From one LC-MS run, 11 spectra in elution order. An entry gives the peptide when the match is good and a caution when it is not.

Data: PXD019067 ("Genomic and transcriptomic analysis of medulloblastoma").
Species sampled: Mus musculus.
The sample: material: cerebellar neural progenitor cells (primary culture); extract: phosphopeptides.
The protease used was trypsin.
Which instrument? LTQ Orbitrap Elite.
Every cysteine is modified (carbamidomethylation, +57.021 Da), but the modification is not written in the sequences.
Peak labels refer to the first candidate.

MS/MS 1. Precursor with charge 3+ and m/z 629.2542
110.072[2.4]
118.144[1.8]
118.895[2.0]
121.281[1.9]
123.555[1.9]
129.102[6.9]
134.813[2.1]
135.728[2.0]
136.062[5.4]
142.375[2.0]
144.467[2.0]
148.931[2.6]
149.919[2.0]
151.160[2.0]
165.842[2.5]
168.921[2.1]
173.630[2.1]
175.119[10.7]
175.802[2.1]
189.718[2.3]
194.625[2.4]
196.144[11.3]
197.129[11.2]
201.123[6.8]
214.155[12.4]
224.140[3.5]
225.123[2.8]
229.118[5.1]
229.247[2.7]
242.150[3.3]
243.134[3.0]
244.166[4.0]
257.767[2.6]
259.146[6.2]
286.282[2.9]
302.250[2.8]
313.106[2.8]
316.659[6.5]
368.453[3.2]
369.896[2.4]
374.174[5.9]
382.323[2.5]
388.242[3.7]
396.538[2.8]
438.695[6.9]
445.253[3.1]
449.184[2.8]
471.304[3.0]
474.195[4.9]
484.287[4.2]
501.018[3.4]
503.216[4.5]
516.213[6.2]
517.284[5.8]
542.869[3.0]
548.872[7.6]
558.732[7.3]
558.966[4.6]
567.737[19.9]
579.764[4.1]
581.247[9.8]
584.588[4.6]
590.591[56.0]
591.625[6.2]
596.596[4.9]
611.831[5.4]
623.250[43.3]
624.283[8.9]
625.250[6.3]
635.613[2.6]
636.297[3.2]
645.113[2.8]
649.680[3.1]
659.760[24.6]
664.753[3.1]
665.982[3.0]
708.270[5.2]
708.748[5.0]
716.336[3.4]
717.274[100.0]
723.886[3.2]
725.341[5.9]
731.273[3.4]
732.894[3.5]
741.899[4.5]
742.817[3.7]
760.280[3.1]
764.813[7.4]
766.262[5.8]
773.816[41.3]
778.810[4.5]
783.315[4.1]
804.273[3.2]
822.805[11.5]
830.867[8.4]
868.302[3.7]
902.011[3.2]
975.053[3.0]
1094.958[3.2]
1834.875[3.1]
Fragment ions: [(175.119, "y1 +R"), (388.242, "y3 +GR"), (194.625, "y3++"), (517.284, "y4 +E"), (259.146, "y4++"), (316.659, "y5++ +D"), (374.174, "y6++ +D"), (438.695, "y7++ +E"), (503.216, "y8++ +E"), (567.737, "y9++ +E"), (625.250, "y10++ +D"), (708.748, "y11++ +S(+79.97)"), (766.262, "y12++ +D"), (822.805, "y13++ +L"), (548.872, "y13+++"), (242.150, "b2 +QL"), (558.732, "y9-H2O++"), (659.760, "y11-H3PO4++"), (717.274, "y12-H3PO4++"), (773.816, "y13-H3PO4++"), (224.140, "b2-H2O"), (225.123, "b2-NH3"), (214.155, "a2"), (596.596, "p-H3PO4+++"), (623.250, "p-H2O+++"), (201.123, "internal-LD-CO"), (229.118, "internal-LD")]
Proposed peptide: QLLDS(+79.97)DEEEDDEGRR
Estimated confidence: confident
Error: +1.8 ppm
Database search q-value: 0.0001
Protein's organism: Mus musculus

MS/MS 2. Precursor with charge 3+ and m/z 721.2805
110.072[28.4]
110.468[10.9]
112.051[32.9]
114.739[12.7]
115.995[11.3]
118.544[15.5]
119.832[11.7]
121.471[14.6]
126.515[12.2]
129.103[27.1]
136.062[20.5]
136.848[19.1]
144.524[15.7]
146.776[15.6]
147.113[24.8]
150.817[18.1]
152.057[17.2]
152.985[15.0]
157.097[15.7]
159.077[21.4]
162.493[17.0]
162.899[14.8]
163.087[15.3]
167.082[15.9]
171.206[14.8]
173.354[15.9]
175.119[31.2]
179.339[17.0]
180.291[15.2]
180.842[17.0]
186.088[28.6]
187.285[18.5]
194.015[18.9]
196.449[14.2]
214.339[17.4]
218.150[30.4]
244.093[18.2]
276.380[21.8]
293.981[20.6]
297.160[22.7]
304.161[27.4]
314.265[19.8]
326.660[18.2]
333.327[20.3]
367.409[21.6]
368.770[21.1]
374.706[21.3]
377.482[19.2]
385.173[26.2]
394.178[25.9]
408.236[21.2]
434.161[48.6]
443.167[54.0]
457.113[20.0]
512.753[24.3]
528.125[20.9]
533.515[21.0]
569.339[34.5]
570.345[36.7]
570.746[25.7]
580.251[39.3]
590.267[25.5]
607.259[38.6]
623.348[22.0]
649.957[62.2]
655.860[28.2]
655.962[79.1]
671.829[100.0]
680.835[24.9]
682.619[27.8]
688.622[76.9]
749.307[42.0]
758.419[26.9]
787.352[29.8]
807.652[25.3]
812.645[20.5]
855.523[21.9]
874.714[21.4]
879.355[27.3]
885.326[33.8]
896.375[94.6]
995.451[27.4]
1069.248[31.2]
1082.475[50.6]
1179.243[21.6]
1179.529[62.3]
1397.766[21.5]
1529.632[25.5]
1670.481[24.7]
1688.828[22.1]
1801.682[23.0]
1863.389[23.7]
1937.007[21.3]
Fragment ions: [(175.119, "y1 +R"), (304.161, "y2 +E"), (749.307, "y6"), (896.375, "y7 +F"), (995.451, "y8 +V"), (1082.475, "y9 +S"), (1179.529, "y10 +P"), (590.267, "y10++"), (879.355, "y7-NH3"), (607.259, "b5-H3PO4"), (885.326, "b7-H3PO4"), (443.167, "b7-H3PO4++"), (688.622, "p-H3PO4+++"), (110.072, "Imm-H")]
Proposed peptide: ERDHS(+79.97)PT(+79.97)PSVFNSDEER
Estimated confidence: confident
Error: +2.1 ppm
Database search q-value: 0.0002
Protein's organism: Mus musculus

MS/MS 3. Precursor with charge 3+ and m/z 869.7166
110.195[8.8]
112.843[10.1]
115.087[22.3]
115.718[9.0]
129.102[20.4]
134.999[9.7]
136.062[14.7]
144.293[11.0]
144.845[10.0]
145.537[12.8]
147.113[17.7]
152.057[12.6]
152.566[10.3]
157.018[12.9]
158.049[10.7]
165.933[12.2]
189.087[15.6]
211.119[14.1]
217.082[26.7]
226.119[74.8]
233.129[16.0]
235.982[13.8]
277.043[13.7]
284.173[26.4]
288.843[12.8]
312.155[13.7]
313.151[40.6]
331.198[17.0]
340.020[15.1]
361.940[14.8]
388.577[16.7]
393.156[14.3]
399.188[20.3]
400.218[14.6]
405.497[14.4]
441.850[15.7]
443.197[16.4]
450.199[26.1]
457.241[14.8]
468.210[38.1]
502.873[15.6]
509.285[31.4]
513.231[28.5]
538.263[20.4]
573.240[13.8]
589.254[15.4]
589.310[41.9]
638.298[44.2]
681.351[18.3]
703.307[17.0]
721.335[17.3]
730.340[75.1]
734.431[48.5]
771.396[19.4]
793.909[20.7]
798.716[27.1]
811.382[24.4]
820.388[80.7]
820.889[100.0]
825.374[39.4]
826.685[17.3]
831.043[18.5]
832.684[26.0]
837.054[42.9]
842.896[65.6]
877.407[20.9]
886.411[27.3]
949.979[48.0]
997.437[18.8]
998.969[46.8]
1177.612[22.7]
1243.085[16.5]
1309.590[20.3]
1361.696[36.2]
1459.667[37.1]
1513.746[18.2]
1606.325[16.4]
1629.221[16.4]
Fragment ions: [(147.113, "y1 +K"), (284.173, "y2 +H"), (509.285, "y4 +PQ"), (734.431, "y6 +PK"), (638.298, "y10++"), (1459.667, "y12 +PS"), (730.340, "y12++"), (842.896, "y14++ +PQ"), (886.411, "y15++ +S"), (998.969, "y17++ +PQ"), (217.082, "b2 +DT"), (129.102, "y1-H2O"), (1177.612, "y10-H3PO4"), (589.310, "y10-H3PO4++"), (1361.696, "y12-H3PO4"), (681.351, "y12-H3PO4++"), (721.335, "y12-H2O++"), (793.909, "y14-H3PO4++"), (877.407, "y15-H2O++"), (949.979, "y17-H3PO4++"), (312.155, "b3-H2O"), (399.188, "b4-H3PO4"), (513.231, "b5-H3PO4"), (825.374, "b8-H3PO4"), (189.087, "a2"), (837.054, "p-H3PO4+++"), (226.119, "internal-PQ"), (313.151, "internal-PQS"), (393.156, "internal-S(+79.97)PK"), (538.263, "internal-PQSPQ")]
Proposed peptide: DTLS(+79.97)NPQSPQPSPYNS(+79.97)PKPQHK
Estimated confidence: fairly confident
Other possibilities: DT(+79.97)LSNPQSPQPSPYNS(+79.97)PKPQHK - doubtful
Same sequence; the site is what is uncertain.
Error: +2.9 ppm
Protein's organism: Mus musculus

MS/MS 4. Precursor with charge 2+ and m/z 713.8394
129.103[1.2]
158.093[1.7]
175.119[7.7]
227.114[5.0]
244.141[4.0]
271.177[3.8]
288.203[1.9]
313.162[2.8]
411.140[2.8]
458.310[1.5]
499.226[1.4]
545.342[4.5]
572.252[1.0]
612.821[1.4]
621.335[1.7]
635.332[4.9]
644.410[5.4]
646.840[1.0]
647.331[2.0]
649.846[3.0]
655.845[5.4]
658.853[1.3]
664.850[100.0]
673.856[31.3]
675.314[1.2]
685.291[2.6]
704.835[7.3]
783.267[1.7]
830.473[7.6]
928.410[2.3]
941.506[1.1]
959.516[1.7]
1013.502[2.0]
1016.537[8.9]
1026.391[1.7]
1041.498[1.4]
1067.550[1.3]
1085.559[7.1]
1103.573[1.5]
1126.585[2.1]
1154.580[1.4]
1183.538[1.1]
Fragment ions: [(175.119, "y1 +R"), (288.203, "y2 +L"), (458.310, "y4 +GL"), (545.342, "y5 +S"), (644.410, "y6 +V"), (830.473, "y8 +GE"), (959.516, "y9 +E"), (1016.537, "y10 +G"), (1183.538, "y11 +S(+79.97)"), (244.141, "b2 +SR"), (411.140, "b3 +S(+79.97)"), (783.267, "b7"), (1026.391, "b10 +VSG"), (158.093, "y1-NH3"), (271.177, "y2-NH3"), (941.506, "y9-H2O"), (1085.559, "y11-H3PO4"), (621.335, "y12-H3PO4++"), (227.114, "b2-NH3"), (313.162, "b3-H3PO4"), (499.226, "b5-H3PO4"), (685.291, "b7-H3PO4"), (928.410, "b10-H3PO4"), (1041.498, "b11-H3PO4"), (1154.580, "b12-H3PO4"), (664.850, "p-H3PO4++"), (704.835, "p-H2O++")]
Proposed peptide: SRS(+79.97)GEGEVSGLLR
Estimated confidence: confident
Error: +2.0 ppm
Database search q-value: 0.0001
Protein's organism: Mus musculus

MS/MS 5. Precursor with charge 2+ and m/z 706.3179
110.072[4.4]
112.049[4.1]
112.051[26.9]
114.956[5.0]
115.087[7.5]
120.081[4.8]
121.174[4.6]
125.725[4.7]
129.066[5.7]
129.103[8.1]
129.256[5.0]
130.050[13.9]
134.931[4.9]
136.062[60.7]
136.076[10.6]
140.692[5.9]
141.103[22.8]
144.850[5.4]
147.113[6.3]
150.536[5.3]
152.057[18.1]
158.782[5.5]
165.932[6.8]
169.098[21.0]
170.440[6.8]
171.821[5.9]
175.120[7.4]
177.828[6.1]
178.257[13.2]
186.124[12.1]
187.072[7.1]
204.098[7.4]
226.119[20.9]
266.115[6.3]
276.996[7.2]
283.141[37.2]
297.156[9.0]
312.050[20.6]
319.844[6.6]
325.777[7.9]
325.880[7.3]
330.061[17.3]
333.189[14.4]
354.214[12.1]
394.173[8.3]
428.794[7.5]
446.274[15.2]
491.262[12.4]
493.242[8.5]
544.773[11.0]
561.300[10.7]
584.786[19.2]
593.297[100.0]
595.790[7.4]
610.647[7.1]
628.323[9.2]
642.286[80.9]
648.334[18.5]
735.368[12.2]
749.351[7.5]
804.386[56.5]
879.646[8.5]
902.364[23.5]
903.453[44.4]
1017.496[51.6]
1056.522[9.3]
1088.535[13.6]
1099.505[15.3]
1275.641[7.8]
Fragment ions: [(175.120, "y1 +R"), (333.189, "y3 +TG"), (446.274, "y4 +L"), (561.300, "y5 +D"), (648.334, "y6 +S"), (735.368, "y7 +S"), (902.364, "y8 +S(+79.97)"), (642.286, "y12++"), (129.066, "b2 +GA"), (226.119, "b3 +P"), (297.156, "b4 +A"), (804.386, "y8-H3PO4"), (903.453, "y9-H3PO4"), (1017.496, "y10-H3PO4"), (1088.535, "y11-H3PO4"), (544.773, "y11-H3PO4++"), (593.297, "y12-H3PO4++"), (394.173, "b5-NH3"), (493.242, "b6-NH3"), (141.103, "internal-AP-CO"), (169.098, "internal-AP"), (283.141, "internal-PAN")]
Proposed peptide: GAPANVS(+79.97)SSDLTGR
Estimated confidence: confident
Error: +5.1 ppm
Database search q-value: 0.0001

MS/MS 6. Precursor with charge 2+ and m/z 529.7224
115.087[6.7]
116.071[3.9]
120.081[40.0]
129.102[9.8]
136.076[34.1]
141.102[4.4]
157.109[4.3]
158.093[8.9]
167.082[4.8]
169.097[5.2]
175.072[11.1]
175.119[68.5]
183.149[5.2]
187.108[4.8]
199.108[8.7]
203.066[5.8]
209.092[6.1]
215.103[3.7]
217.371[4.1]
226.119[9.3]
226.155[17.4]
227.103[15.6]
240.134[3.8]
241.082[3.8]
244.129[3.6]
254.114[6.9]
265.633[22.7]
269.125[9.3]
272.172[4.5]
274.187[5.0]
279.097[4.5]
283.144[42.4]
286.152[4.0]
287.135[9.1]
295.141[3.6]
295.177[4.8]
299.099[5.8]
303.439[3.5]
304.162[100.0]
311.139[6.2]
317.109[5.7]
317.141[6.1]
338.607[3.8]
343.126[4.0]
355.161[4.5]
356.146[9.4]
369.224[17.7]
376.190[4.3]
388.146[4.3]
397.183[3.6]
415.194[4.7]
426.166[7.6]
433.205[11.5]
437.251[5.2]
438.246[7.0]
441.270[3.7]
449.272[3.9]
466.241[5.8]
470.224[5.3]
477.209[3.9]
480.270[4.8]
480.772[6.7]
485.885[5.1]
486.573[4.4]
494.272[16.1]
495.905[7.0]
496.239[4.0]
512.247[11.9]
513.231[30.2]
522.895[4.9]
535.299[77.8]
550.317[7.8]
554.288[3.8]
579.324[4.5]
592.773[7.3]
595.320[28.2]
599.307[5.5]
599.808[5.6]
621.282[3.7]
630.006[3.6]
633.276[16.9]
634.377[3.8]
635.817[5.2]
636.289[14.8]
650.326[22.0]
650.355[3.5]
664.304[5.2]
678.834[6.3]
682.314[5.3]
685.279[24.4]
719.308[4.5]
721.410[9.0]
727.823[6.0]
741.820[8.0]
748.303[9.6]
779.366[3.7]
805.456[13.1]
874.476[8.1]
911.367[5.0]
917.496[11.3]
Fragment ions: [(175.119, "y1 +R"), (272.172, "y2 +P"), (369.224, "y3 +P"), (633.276, "y5 +PS(+79.97)"), (317.141, "y5++"), (748.303, "y6 +D"), (911.367, "y7 +Y"), (311.139, "b2 +FY"), (426.166, "b3 +D"), (157.109, "y1-H2O"), (158.093, "y1-NH3"), (438.246, "y4-H3PO4"), (535.299, "y5-H3PO4"), (650.326, "y6-H3PO4"), (283.144, "a2"), (120.081, "Imm-F"), (136.076, "Imm-Y")]
Proposed peptide: FYDPS(+79.97)PPR
Estimated confidence: confident
Error: +3.1 ppm
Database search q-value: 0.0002

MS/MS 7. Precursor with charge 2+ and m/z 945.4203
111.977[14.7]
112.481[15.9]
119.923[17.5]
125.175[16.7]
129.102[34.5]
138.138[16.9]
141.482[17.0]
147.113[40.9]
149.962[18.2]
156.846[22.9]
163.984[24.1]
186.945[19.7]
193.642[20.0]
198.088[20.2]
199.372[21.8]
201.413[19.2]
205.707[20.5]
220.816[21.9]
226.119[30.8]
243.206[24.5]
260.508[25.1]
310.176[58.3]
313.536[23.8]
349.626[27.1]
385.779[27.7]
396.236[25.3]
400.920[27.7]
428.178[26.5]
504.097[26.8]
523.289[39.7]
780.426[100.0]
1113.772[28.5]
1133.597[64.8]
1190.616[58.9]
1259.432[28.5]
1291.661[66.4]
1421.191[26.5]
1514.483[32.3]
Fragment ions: [(147.113, "y1 +K"), (310.176, "y2 +Y"), (523.289, "y5 +GGV"), (780.426, "y8 +GSL"), (1133.597, "y11 +PQQ"), (1190.616, "y12 +G"), (1291.661, "y13 +T"), (129.102, "y1-H2O")]
Proposed peptide: S(+79.97)SSQETGPQQGSLGGVYK
Estimated confidence: doubtful
Other possibilities: SSS(+79.97)QETGPQQGSLGGVYK - doubtful; SS(+79.97)SQETGPQQGSLGGVYK - doubtful
Same sequence; the site is what is uncertain.
Protein's organism: Mus musculus

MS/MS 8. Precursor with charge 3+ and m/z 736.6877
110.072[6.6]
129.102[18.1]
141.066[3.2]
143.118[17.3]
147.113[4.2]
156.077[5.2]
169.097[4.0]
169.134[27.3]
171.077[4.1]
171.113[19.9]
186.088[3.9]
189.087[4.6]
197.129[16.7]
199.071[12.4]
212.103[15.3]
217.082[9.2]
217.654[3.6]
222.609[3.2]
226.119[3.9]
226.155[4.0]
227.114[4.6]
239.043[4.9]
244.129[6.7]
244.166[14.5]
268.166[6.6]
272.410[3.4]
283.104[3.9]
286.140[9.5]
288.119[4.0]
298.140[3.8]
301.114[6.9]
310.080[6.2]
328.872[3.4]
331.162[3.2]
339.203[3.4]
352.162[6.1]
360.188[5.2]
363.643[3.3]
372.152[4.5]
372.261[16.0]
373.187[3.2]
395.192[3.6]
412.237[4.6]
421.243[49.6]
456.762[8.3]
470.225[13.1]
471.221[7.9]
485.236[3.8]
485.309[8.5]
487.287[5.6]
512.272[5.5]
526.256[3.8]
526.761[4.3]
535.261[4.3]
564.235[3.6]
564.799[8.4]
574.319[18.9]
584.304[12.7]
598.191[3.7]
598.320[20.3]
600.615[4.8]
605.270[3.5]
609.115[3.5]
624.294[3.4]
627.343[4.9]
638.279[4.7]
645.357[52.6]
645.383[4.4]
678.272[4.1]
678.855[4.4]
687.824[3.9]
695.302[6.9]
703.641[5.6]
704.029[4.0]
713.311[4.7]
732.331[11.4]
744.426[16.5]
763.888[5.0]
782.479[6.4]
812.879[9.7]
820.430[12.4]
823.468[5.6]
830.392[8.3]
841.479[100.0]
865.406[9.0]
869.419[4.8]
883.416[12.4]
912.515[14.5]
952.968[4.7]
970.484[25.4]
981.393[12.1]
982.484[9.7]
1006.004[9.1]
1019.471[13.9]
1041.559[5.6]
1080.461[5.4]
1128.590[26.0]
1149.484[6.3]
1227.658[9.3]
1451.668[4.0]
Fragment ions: [(147.113, "y1 +K"), (244.166, "y2 +P"), (372.261, "y3 +K"), (487.287, "y4 +D"), (574.319, "y5 +S"), (645.357, "y6 +A"), (744.426, "y7 +V"), (841.479, "y8 +P"), (421.243, "y8++"), (912.515, "y9 +A"), (456.762, "y9++"), (1041.559, "y10 +E"), (1128.590, "y11 +S"), (564.799, "y11++"), (1227.658, "y12 +V"), (678.855, "y13++ +E"), (812.879, "y15++ +S(+79.97)T"), (869.419, "y16++ +I"), (1019.471, "y19++ +DGQ"), (171.113, "b2 +VA"), (286.140, "b3 +D"), (471.221, "b5 +GQ"), (584.304, "b6 +I"), (981.393, "b9 +S(+79.97)TE"), (1080.461, "b10 +V"), (129.102, "y1-H2O"), (226.155, "y2-H2O"), (627.343, "y6-H2O"), (823.468, "y8-H2O"), (412.237, "y8-H2O++"), (512.272, "y10-H2O++"), (763.888, "y15-H3PO4++"), (820.430, "y16-H3PO4++"), (970.484, "y19-H3PO4++"), (1006.004, "y20-H3PO4++"), (883.416, "b9-H3PO4"), (982.484, "b10-H3PO4"), (1149.484, "b11-H2O"), (143.118, "a2"), (704.029, "p-H3PO4+++"), (169.097, "internal-AP"), (169.134, "internal-PV-CO"), (186.088, "internal-GQ"), (189.087, "internal-SE-CO"), (197.129, "internal-PV"), (199.071, "internal-SE-H2O"), (217.082, "internal-SE"), (244.129, "internal-DK"), (268.166, "internal-APV"), (288.119, "internal-SEA"), (298.140, "internal-EAP"), (301.114, "internal-DGQ"), (331.162, "internal-SDK"), (339.203, "internal-APVA"), (372.152, "internal-ADGQ"), (470.225, "internal-PVASD"), (598.320, "internal-PVASDK")]
Proposed peptide: VADGQIS(+79.97)TEVSEAPVASDKPK
Estimated confidence: fairly confident
Other possibilities: VADGQIST(+79.97)EVSEAPVASDKPK - doubtful
Same sequence; the site is what is uncertain.
Error: +2.4 ppm
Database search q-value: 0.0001

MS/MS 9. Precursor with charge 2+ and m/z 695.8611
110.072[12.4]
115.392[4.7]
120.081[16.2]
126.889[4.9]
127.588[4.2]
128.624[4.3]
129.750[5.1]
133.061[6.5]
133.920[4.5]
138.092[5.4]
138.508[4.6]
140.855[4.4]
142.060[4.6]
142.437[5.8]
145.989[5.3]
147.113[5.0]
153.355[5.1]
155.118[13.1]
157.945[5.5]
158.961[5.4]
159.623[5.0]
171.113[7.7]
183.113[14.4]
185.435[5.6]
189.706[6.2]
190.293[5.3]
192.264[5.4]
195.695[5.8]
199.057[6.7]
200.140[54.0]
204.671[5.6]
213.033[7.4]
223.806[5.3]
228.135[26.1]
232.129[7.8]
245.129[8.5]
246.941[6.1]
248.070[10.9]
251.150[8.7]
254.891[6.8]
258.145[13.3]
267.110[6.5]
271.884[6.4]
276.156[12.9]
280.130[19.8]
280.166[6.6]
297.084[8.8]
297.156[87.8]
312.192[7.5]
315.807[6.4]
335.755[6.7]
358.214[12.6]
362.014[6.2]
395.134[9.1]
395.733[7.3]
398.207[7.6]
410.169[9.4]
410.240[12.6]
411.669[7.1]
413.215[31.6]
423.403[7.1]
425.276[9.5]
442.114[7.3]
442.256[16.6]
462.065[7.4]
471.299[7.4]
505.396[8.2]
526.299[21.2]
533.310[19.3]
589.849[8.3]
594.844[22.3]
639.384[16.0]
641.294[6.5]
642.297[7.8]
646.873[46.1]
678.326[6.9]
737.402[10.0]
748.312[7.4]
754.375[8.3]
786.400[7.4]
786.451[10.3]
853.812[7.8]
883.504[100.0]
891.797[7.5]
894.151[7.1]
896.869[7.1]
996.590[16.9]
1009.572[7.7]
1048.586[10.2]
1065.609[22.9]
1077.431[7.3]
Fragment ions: [(147.113, "y1 +K"), (276.156, "y2 +E"), (413.215, "y3 +H"), (526.299, "y4 +L"), (639.384, "y5 +I"), (786.451, "y6 +F"), (883.504, "y7 +P"), (442.256, "y7++"), (996.590, "y8 +L"), (228.135, "b2 +NL"), (395.134, "b3 +S(+79.97)"), (258.145, "y2-H2O"), (1065.609, "y9-H3PO4"), (533.310, "y9-H3PO4++"), (589.849, "y10-H3PO4++"), (297.156, "b3-H3PO4"), (410.240, "b4-H3PO4"), (200.140, "a2"), (646.873, "p-H3PO4++"), (245.129, "internal-PF"), (251.150, "internal-LH"), (267.110, "internal-HE"), (358.214, "internal-LPF"), (471.299, "internal-LPFI"), (737.402, "internal-PFILHE"), (110.072, "Imm-H"), (120.081, "Imm-F")]
Proposed peptide: NLS(+79.97)LPFILHEK
Estimated confidence: confident
Error: +1.4 ppm
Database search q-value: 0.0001
Protein's organism: Mus musculus

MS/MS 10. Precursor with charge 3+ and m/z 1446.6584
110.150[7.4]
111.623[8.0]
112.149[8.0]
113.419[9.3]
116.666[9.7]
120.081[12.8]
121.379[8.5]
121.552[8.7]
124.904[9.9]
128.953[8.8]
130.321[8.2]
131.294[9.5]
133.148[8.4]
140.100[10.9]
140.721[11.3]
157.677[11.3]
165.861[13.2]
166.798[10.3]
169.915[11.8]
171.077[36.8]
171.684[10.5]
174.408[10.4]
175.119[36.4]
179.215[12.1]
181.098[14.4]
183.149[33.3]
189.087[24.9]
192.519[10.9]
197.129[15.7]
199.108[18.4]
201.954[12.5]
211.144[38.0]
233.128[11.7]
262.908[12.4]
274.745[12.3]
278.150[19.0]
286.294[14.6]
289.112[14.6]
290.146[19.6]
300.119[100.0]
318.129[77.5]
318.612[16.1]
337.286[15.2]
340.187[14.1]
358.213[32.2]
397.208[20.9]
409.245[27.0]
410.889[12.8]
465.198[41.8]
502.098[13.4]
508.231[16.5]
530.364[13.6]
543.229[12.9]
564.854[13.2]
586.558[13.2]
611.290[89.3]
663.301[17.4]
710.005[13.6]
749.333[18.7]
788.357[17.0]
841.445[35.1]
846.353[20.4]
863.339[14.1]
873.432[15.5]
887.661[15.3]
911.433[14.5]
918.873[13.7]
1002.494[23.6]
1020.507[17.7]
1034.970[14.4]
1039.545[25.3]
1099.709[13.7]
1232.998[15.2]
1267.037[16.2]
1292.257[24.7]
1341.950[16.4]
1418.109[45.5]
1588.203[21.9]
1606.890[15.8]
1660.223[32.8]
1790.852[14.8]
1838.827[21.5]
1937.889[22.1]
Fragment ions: [(175.119, "y1 +R"), (290.146, "y2 +D"), (611.290, "y5 +PSH"), (846.353, "y14++"), (1418.109, "y26++"), (189.087, "b2 +TS"), (318.129, "b3 +E"), (465.198, "b4 +F"), (663.301, "b6 +PT"), (873.432, "b8 +PL"), (1020.507, "b9 +F"), (171.077, "b2-H2O"), (300.119, "b3-H2O"), (1002.494, "b9-H2O"), (340.187, "internal-PLE"), (358.213, "internal-PLF"), (397.208, "internal-GPLE"), (409.245, "internal-PTPL"), (120.081, "Imm-F")]
Proposed peptide: TSEFPTPLFSGPLEPVACGSVISEGSPLTEQEESS(+79.97)PSHDR
Estimated confidence: leaning
Other possibilities: TSEFPTPLFSGPLEPVACGSVISEGSPLTEQEES(+79.97)SPSHDR - doubtful
Same sequence; the site is what is uncertain.
Protein's organism: Mus musculus

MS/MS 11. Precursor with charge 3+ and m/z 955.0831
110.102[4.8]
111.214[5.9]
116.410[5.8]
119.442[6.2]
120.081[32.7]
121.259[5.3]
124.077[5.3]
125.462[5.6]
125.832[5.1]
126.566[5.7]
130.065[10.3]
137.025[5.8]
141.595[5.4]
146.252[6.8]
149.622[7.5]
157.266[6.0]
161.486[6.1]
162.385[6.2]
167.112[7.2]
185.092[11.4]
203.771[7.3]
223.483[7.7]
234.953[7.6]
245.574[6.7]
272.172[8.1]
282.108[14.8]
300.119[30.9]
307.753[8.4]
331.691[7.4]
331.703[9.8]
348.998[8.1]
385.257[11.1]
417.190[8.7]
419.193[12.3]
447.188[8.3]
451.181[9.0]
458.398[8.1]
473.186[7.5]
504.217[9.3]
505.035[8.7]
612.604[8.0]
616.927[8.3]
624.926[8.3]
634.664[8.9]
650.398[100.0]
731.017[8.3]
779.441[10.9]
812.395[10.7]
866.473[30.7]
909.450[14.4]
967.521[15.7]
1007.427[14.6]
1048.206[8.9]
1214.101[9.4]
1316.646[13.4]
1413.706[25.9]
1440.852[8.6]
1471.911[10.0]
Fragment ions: [(272.172, "y2 +PR"), (385.257, "y3 +L"), (650.398, "y6 +PPA"), (779.441, "y7 +E"), (866.473, "y8 +S"), (967.521, "y9 +T"), (1316.646, "y12 +SDF"), (1413.706, "y13 +P"), (451.181, "b4"), (282.108, "internal-PSD-H2O"), (300.119, "internal-PSD"), (447.188, "internal-FPSD"), (120.081, "Imm-F")]
Proposed peptide: TSFDQDS(+79.97)DVDIFPSDFTSEPPALPR
Estimated confidence: leaning
Other possibilities: TS(+79.97)FDQDSDVDIFPSDFTSEPPALPR - doubtful; T(+79.97)SFDQDSDVDIFPSDFTSEPPALPR - doubtful
Same sequence; the site is what is uncertain.
Protein's organism: Mus musculus